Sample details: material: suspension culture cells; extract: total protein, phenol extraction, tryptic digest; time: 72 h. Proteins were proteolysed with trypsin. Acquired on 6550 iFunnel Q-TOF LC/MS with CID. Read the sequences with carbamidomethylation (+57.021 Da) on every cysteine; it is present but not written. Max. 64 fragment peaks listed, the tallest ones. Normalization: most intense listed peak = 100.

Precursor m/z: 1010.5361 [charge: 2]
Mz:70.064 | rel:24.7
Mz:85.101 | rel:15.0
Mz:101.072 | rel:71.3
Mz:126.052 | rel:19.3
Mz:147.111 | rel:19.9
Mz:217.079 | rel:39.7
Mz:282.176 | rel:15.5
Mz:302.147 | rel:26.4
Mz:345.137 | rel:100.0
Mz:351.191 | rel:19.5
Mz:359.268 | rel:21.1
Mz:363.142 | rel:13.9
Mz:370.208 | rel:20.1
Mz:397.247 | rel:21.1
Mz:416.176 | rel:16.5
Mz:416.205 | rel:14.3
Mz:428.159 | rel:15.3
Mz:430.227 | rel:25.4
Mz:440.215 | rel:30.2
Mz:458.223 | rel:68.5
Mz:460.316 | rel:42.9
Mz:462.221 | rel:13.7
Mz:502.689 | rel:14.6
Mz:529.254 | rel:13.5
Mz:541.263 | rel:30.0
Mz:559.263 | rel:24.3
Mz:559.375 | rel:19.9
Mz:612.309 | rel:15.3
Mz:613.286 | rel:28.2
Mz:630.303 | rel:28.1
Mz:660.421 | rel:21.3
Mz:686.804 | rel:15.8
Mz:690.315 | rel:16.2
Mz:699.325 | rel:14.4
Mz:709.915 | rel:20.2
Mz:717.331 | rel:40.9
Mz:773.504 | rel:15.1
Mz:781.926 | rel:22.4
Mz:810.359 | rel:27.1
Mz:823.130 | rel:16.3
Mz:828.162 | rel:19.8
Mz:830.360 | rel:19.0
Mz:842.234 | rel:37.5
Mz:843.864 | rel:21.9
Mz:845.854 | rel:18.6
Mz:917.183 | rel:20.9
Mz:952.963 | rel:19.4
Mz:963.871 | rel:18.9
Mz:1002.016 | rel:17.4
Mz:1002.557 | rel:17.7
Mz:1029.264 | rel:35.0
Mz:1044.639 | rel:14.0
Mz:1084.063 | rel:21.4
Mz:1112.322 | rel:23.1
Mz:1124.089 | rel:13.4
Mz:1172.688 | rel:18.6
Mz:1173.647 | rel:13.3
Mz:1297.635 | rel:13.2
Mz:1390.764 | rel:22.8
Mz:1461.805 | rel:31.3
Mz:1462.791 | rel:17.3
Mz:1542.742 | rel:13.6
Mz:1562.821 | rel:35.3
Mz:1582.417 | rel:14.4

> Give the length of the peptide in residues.
19 residues long.

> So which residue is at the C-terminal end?
Lysine (K).

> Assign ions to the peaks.
147.111: y1 | 359.268: y3 | 460.316: y4 | 559.375: y5 | 660.421: y6 | 773.504: y7 | 1172.688: y11 | 1390.764: y13 | 1461.805: y14 | 1562.821: y15 | 781.926: y15²⁺ | 217.079: b2 | 345.137: b3 | 458.223: b4 | 559.263: b5 | 630.303: b6 | 717.331: b7 | 440.215: b4-H2O | 541.263: b5-H2O | 612.309: b6-H2O | 613.286: b6-NH3 | 699.325: b7-H2O | 830.360: b8-H2O | 1542.742: b15-H2O | 430.227: a4 | 1002.016: prec-NH3²⁺

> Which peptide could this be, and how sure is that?
TDQITASMENGVLTVTVLK
Est. probability: 0.99